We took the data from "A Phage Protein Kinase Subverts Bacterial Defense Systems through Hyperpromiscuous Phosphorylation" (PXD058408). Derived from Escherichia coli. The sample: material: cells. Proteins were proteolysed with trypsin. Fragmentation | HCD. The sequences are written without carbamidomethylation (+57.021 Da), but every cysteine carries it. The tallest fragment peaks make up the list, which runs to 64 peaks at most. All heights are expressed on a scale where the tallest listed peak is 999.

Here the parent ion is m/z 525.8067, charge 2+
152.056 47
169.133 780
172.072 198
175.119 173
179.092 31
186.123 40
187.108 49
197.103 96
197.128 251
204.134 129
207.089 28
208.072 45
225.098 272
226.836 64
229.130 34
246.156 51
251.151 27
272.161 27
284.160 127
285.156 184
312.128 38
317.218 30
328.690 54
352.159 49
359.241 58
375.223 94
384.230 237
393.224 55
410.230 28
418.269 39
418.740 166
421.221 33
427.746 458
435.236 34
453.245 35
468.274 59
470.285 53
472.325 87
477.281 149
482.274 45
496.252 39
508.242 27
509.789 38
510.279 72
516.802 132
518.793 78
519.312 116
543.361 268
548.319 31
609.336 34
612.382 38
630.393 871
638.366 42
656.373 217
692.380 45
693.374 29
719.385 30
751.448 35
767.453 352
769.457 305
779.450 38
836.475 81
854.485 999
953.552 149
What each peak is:
175.119,y1
246.156,y2
359.241,y3
472.325,y4
543.361,y5
630.393,y6
767.453,y7
384.230,y7²⁺
854.485,y8
427.746,y8²⁺
953.552,y9
477.281,y9²⁺
197.128,b2
284.160,b3
421.221,b4
229.130,y2-NH3
612.382,y6-H2O
375.223,y7-H2O²⁺
836.475,y8-H2O
418.740,y8-H2O²⁺
468.274,y9-H2O²⁺
169.133,a2
393.224,a4
516.802,p-H2O²⁺
187.108,internal VS
197.103,internal SH-CO
207.089,internal SH-H2O
225.098,internal SH
272.161,internal SAL
312.128,internal SHS
Suggested sequence: PVSHSALIAR
Reliability: firm
Other possibilities: nothing close
Modifications: none
Mass error: +0.6 ppm
Share of listed intensity explained: 73%
Bond coverage: 9 of 9
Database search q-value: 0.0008
Organism: Escherichia coli
Precursor neutral mass: 1049.599 Da
Order not shown by the fragments: none